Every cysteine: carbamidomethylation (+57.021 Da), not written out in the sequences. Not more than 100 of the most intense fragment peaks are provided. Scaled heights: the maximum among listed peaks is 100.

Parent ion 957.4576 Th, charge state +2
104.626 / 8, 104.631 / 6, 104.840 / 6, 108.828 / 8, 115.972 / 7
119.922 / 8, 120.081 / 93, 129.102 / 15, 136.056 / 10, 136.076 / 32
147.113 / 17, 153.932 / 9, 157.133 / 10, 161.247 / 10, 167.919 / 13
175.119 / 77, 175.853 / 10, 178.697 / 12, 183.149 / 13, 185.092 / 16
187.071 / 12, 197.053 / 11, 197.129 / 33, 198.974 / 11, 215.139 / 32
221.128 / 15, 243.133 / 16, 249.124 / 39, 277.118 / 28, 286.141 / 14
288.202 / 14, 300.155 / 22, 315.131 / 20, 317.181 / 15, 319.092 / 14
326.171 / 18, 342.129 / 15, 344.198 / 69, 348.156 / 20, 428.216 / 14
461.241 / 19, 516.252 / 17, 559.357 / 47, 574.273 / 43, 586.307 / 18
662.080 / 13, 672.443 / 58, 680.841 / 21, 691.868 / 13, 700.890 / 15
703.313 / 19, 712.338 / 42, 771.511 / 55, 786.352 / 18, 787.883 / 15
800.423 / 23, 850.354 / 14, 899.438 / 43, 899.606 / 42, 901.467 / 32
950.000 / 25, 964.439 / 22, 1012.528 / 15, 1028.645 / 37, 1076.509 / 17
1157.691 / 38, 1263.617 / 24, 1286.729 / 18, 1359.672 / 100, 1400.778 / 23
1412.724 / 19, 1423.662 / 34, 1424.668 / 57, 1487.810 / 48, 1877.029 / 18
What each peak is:
| m/z | ion |
|---|---|
| 175.119 | y1+ +R |
| 574.273 | y4+ +HFD |
| 703.313 | y5+ +E |
| 850.354 | y6+ +M(ox) |
| 1076.509 | y8+ +IL |
| 1423.662 | y11+ +PSY |
| 712.338 | y11++ |
| 215.139 | b2+ +LT |
| 786.352 | y6-CH4SO+ |
| 899.438 | y7-CH4SO+ |
| 1359.672 | y11-CH4SO+ |
| 197.129 | b2-H2O+ |
| 344.198 | b3-H2O+ |
| 348.156 | int(PSY) |
| 461.241 | int(PSYI) |
| 120.081 | immonium F |
| 136.076 | immonium Y |
| 1424.668 | y11+ 13C |
Sequences that fit:
  LTFEPSYILM(ox)EHFDR (confidence 99%)
Modifications: oxidation on M10; Formula: C88H128N20O26S; Precursor mass error: -1.2 ppm; Observed mass: 1912.901 Da; Order taken from the database: L1-T2, F3-E4, P5-Y7, H12-D14

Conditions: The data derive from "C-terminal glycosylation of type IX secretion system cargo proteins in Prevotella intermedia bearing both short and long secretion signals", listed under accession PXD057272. Material from Prevotella intermedia ATCC 25611 = DSM 20706 was analysed. The sample: strain: ATCC 25611; medium: brain-heart infusion and tryptic soy broth with hemin, vitamin K and cysteine; time: 24 h growth. Protein digestion was performed with trypsin. Note that the instrument was Orbitrap Fusion Lumos.